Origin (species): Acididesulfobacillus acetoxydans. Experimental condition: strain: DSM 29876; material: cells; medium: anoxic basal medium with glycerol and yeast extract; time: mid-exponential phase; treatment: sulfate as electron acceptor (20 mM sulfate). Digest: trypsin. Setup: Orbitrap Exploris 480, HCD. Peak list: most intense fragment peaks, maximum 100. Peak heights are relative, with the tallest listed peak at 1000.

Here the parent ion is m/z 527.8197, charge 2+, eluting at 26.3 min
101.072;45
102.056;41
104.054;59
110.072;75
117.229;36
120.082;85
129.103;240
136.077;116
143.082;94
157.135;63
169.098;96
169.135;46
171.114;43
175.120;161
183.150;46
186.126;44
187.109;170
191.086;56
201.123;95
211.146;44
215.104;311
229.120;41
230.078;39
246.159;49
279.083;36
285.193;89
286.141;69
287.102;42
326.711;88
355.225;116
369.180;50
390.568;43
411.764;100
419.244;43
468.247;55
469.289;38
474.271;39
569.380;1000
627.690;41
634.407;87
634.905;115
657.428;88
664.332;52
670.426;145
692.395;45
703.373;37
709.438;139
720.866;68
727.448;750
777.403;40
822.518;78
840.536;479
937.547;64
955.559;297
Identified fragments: 175.120 -> y1; 246.159 -> y2; 569.380 -> y5; 285.193 -> y5++; 670.426 -> y6; 727.448 -> y7; 840.536 -> y8; 955.559 -> y9; 215.104 -> b2; 326.711 -> y6-H2O++; 709.438 -> y7-H2O; 355.225 -> y7-H2O++; 822.518 -> y8-H2O; 411.764 -> y8-H2O++; 937.547 -> y9-H2O; 468.247 -> b5-H2O; 187.109 -> a2; 171.114 -> int(LG); 183.150 -> int(PL-CO); 201.123 -> int(DL-CO); 211.146 -> int(PL); 229.120 -> int(DL); 286.141 -> int(DLG)
Possible peptides:
  VDLGTPLLAR, secure, 99%
Elemental formula: C47H83N13O14
Intensity explained: 69%
Backbone bonds with an ion: 7 of 9
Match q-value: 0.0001
Protein's organism: Acididesulfobacillus acetoxydans